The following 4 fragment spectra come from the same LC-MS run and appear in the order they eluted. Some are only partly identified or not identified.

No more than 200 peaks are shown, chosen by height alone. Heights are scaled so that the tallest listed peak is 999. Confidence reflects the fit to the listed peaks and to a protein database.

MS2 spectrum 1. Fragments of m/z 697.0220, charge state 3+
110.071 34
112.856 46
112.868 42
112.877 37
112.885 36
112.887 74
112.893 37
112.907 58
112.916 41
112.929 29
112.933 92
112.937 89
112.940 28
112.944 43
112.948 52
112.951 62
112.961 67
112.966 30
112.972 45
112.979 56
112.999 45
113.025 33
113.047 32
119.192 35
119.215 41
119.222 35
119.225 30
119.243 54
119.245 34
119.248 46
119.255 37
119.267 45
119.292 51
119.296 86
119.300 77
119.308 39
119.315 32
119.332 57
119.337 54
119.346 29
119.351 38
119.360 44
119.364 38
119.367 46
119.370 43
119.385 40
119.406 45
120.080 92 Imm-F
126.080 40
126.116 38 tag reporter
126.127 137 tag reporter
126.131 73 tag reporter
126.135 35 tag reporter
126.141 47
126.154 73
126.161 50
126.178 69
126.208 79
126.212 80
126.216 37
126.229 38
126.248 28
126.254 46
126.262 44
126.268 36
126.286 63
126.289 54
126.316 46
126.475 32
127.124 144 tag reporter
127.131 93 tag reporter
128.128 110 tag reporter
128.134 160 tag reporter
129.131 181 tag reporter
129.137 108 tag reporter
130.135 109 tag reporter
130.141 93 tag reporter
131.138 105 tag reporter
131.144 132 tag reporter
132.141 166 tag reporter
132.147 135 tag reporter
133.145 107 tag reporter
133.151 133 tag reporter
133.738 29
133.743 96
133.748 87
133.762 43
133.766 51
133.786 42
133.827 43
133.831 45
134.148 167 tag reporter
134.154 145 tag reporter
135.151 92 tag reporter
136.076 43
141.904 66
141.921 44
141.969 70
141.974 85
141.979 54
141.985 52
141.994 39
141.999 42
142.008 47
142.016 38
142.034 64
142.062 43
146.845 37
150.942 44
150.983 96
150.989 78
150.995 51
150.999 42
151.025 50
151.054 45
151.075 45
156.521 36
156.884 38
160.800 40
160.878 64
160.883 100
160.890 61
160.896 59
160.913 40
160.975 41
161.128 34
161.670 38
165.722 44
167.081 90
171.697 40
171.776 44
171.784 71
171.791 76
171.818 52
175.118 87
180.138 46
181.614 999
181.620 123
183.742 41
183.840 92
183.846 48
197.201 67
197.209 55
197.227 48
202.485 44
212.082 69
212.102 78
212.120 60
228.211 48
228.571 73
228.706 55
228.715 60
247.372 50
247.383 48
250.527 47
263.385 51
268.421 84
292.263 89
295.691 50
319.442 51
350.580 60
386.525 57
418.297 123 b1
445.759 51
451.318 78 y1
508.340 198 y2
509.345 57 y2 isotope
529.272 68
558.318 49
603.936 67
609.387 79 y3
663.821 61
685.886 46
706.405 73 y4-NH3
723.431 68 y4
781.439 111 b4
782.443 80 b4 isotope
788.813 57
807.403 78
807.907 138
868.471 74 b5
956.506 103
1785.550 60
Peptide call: (+304.21)-LTFDSSFS(+79.97)PNTGK(+304.21) (likely, 70%) / (+304.21)-LTFDSS(+79.97)FSPNTGK(+304.21) (unlikely, 20%)
Too few site-determining ions to place the modification firmly.
Protein: Non-selective voltage-gated ion channel VDAC1 (VDAC1, P21796) | Protein positions: 97-109

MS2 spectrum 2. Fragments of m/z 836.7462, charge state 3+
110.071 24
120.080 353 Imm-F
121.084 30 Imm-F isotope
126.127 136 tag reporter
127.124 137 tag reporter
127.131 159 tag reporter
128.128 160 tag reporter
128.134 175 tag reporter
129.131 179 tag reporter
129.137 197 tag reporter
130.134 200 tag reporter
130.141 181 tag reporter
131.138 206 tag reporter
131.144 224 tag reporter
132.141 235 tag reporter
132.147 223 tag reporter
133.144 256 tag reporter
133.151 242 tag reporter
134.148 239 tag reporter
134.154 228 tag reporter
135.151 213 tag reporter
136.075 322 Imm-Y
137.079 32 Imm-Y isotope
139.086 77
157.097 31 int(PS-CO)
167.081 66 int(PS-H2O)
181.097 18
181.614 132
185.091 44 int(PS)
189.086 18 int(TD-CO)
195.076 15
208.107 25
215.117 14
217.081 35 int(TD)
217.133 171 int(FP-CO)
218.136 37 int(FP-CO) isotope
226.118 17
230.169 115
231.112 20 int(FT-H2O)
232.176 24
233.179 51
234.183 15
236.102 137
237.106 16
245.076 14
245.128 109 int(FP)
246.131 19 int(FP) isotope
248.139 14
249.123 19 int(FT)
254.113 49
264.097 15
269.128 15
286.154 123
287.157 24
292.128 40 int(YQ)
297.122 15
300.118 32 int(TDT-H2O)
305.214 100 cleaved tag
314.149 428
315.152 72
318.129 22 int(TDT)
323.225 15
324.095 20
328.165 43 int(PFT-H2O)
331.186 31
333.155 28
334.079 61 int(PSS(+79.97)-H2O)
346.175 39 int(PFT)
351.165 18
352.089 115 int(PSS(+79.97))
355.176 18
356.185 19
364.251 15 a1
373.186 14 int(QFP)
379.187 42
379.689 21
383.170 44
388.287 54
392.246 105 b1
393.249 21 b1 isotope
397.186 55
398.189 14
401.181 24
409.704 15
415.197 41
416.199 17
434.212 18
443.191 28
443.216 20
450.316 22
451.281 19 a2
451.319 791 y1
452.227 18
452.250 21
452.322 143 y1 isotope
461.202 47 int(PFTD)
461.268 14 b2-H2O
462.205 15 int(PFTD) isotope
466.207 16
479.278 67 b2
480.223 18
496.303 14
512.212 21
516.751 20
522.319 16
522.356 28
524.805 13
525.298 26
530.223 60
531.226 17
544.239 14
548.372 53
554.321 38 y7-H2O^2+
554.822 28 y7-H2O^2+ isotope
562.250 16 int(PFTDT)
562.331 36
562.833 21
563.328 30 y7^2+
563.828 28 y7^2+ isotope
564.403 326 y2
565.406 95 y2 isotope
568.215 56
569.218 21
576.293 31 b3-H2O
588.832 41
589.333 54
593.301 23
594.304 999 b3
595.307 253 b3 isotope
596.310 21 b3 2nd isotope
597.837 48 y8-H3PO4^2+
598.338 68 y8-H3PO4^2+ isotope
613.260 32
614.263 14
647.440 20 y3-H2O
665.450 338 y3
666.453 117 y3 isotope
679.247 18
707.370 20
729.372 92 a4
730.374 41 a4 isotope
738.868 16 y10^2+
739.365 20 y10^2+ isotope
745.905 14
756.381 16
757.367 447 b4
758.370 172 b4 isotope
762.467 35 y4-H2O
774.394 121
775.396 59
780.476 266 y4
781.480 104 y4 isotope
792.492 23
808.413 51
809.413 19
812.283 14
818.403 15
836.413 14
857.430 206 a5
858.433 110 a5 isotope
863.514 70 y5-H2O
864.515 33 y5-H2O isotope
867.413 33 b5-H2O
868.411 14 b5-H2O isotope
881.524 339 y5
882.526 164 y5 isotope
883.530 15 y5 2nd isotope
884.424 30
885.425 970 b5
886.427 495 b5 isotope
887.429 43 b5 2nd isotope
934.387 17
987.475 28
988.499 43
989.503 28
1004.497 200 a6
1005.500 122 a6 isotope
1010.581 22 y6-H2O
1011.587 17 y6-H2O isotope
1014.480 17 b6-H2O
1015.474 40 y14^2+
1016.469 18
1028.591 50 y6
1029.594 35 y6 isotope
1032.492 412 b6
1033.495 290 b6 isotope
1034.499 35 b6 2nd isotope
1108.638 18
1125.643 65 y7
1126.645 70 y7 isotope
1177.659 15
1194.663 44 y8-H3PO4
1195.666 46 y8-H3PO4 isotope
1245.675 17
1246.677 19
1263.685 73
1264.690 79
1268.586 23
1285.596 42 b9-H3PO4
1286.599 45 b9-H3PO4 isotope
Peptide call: (+304.21)-SSDYQFPSS(+79.97)PFTDTLK(+304.21) (probable, 95%)
Calculated monoisotopic mass: 2507.2118 Da | Precursor mass error: +2.0 ppm | Protein: Protein TASOR (TASOR, Q9UK61) | Protein positions: 971-986

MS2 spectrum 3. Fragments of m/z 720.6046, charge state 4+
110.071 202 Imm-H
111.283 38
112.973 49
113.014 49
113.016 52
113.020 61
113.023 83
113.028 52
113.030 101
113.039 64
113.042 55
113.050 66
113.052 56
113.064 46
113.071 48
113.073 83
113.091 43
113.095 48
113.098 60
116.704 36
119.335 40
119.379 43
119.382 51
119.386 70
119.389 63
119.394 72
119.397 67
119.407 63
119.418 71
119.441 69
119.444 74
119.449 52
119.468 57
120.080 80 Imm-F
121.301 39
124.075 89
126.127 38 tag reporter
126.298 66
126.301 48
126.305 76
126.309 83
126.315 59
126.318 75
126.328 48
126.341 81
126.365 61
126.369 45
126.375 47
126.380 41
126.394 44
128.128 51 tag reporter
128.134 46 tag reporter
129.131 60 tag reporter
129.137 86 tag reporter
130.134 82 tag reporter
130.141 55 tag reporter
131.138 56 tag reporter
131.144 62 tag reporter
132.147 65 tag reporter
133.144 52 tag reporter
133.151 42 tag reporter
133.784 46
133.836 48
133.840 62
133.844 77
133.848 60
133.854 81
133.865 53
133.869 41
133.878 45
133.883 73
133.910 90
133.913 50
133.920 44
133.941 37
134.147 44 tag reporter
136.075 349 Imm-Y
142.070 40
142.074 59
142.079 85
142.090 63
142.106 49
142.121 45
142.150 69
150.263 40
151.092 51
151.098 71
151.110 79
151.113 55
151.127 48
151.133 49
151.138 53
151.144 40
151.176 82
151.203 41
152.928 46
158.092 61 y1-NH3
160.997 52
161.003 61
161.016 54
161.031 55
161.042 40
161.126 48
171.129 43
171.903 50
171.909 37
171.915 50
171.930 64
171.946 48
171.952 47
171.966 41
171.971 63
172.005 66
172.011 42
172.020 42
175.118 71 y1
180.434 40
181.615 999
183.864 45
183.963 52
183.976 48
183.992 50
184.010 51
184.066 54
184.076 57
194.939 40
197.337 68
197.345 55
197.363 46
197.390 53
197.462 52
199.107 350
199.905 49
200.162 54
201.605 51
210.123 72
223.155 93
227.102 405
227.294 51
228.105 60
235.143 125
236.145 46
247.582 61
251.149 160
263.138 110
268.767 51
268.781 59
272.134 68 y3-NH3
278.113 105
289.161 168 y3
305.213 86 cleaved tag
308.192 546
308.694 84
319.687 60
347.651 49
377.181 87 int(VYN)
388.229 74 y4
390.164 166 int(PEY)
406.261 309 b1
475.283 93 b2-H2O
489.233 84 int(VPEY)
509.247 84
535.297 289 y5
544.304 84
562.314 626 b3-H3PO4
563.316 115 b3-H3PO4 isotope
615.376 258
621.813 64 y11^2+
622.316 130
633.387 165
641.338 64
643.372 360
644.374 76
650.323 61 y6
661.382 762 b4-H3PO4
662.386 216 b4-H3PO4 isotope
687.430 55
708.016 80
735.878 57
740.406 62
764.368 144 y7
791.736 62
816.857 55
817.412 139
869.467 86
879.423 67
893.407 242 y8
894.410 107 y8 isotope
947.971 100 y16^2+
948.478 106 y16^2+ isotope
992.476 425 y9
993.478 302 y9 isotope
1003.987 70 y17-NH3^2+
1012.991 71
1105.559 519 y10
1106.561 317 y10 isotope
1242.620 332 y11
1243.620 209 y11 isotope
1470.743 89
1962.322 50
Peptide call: (+304.21)-TSS(+79.97)VPEYVYNLHLVENDFVGGR (possible, 50%) / (+304.21)-TS(+79.97)SVPEYVYNLHLVENDFVGGR (possible, 45%)
Too few site-determining ions to place the modification firmly.
Protein: Plakophilin-2 (PKP2, Q99959) | Protein positions: 80-101

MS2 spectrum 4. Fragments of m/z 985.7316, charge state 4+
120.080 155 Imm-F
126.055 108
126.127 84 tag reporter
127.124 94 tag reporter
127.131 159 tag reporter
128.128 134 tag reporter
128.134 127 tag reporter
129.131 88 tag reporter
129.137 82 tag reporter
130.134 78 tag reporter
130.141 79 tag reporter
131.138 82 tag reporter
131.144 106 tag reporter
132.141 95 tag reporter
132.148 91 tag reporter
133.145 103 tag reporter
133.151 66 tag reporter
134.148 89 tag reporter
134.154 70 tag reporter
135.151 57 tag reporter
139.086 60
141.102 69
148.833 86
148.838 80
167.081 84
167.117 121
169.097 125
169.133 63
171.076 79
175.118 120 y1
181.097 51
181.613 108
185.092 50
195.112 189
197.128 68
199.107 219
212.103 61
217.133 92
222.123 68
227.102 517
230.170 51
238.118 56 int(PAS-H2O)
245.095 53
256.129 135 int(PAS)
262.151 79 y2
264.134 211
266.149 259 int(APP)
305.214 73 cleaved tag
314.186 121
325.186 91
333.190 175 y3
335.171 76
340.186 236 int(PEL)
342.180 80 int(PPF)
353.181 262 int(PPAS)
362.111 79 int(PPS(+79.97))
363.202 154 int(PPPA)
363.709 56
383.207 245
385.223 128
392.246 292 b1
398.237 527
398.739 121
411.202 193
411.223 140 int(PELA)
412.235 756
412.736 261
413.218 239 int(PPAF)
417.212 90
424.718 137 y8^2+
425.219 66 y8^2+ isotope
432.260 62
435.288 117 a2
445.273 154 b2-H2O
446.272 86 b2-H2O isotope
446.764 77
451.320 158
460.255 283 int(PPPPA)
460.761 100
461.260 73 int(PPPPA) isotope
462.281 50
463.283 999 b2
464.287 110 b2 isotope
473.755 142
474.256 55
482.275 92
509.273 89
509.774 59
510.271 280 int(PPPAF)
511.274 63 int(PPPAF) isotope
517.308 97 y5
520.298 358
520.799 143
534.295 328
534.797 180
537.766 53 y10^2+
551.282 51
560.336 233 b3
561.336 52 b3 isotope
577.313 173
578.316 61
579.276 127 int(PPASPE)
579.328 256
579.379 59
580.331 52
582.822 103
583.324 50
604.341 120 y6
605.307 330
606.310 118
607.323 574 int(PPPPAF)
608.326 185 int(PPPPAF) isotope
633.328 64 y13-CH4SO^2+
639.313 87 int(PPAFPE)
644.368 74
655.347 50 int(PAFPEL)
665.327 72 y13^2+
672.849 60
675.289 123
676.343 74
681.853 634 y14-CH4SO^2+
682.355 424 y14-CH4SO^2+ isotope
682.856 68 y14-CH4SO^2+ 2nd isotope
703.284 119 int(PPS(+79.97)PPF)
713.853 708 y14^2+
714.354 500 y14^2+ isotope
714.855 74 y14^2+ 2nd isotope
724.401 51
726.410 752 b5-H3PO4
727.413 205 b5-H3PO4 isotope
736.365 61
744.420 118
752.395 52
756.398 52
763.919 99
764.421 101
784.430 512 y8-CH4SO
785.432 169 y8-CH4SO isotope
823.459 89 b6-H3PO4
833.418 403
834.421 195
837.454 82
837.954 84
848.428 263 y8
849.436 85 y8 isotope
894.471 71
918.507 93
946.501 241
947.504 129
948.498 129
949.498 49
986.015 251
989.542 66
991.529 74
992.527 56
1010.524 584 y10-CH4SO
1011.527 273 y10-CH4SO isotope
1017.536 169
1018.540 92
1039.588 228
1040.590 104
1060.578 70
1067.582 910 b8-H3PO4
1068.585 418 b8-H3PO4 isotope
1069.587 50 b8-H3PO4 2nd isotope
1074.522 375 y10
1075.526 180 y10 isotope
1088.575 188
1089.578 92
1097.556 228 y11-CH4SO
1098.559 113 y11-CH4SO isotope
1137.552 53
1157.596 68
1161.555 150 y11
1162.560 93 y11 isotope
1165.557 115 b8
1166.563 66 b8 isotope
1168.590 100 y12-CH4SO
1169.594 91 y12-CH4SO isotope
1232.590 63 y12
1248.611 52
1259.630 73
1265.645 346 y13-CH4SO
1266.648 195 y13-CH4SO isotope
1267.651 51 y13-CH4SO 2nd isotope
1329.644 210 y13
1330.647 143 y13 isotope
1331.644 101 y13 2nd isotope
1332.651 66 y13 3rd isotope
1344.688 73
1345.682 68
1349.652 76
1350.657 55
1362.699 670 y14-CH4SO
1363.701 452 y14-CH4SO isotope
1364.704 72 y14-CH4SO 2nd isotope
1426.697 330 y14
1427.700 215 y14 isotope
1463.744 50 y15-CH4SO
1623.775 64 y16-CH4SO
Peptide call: (+304.21)-SAPPS(+79.97)PPFPPPPAFPELAAC(+57.02)TPPASPEPM(+15.99)SALASR (probable, 90%)
Calculated monoisotopic mass: 3938.8949 Da | Precursor mass error: +0.6 ppm | Protein: Palladin (PALLD, Q8WX93) | Protein positions: 684-718

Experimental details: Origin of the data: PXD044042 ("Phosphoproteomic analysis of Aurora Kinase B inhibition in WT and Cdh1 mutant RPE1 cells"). The sample derives from Homo sapiens. Sample details: strain: RPE1; material: cells; tmt mix: wild type and Cdh1 mutant, barasertib and untreated. Digestion protease: trypsin. MS2 spectra: HCD, acquired on Orbitrap Eclipse.